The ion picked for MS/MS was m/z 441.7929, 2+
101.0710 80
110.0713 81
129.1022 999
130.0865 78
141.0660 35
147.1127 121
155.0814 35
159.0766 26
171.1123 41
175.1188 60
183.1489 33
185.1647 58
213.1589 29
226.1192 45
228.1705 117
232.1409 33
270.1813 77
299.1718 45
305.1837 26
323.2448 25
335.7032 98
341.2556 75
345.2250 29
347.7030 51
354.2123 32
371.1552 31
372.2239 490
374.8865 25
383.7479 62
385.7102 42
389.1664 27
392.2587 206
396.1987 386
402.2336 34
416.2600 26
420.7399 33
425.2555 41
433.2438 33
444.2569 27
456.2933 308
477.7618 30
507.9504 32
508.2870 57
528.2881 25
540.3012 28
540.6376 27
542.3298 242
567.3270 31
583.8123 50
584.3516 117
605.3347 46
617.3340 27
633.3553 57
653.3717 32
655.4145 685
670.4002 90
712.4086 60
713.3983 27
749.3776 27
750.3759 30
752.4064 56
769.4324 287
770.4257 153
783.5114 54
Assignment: VKLVAPGAK
Conf.: almost certain, 99%
Competing matches: n/a
Mods: none
Mass error: +1.6 ppm
Explained intensity: 51%
Bonds covered: 5 of 8
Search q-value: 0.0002
Taxon: Akkermansia muciniphila
Precursor neutral mass: 881.571 Da
Annotation:
mz,ion
129.1022,y1-18
130.0865,y1-17
147.1127,y1
226.1192,internal APG
228.1705,b2
323.2448,b3-18
341.2556,b3
354.2123,y4-18
372.2239,y4
383.7479,y8-17^2
392.2587,y8^2
542.3298,y6
655.4145,y7
783.5114,y8
Probably co-isolated: IGQQPLAR (2+, m/z 441.76): b2 171.1123, y1 175.1188, b3 299.1718, y4 456.2933, y5 584.3516, y6 712.4086, y7 769.4324

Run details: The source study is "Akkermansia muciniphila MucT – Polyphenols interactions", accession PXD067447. The sample material stems from Akkermansia muciniphila ATCC BAA-835. Conditions of this sample: strain: MucT (ATCC BAA-835); material: cells; medium: basal medium; treatment: vehicle control; time: 12 h. Digestion: trypsin. The instrument was Orbitrap Exploris 480, and the fragmentation method was HCD.